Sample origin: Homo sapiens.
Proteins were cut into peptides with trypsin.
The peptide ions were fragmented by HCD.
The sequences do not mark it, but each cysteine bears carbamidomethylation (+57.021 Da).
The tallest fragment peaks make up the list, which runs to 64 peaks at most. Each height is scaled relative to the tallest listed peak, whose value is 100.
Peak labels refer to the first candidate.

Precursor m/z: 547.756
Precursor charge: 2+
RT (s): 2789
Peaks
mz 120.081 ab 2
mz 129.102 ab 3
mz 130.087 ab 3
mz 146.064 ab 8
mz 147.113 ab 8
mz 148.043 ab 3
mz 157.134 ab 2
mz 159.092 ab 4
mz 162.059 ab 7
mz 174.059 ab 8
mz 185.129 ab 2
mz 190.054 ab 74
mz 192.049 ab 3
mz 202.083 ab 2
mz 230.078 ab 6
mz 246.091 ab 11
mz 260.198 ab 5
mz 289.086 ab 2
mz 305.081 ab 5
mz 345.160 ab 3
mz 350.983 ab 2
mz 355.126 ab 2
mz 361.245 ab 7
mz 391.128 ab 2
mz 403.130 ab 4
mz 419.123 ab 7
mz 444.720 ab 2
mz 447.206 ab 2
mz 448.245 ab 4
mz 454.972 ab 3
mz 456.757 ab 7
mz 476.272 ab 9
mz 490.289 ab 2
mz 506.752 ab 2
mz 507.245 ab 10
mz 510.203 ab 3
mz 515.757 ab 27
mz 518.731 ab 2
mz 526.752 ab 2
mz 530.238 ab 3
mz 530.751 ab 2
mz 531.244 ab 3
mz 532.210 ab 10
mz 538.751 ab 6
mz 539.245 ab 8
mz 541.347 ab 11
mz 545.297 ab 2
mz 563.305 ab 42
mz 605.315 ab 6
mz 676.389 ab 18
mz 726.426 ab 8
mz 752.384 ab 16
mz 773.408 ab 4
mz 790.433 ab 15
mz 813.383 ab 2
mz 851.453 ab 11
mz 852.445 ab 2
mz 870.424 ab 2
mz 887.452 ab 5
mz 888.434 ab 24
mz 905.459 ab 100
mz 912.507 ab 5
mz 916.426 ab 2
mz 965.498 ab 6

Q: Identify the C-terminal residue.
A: Lysine, K.

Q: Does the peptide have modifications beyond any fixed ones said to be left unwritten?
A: Yes, acetylation on the N-terminus and oxidation on M1.

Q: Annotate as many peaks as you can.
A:
129.102 y1-H2O
130.087 y1-NH3
147.113 y1
162.059 a1
190.054 b1
202.083 internal DN-CO
230.078 internal DN
260.198 y2
305.081 b2
355.126 b3-CH4SO
361.245 y3
391.128 a3
419.123 b3
444.720 y8-NH3 2+
476.272 y4
515.757 parent-CH4SO 2+
532.210 b4
538.751 parent-H2O 2+
539.245 parent-NH3 2+
545.297 y5-H2O
563.305 y5
676.389 y6
773.408 y7-NH3
790.433 y7
887.452 y8-H2O
888.434 y8-NH3
905.459 y8

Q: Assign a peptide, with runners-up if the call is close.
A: {"[Acetyl]-M[Oxidation]DNLSDTLK": "firm, 99%"}

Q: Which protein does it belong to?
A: Rap1 GTPase-GDP dissociation stimulator 1 (RAP1GDS1, P52306), residues 1 to 9.

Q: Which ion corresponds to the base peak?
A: m/z 905.459 = y8; the last 8 residues (DNLSDTLK), charge 1+.

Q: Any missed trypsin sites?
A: It has none.

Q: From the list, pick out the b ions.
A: b1, b2, b3 and b4.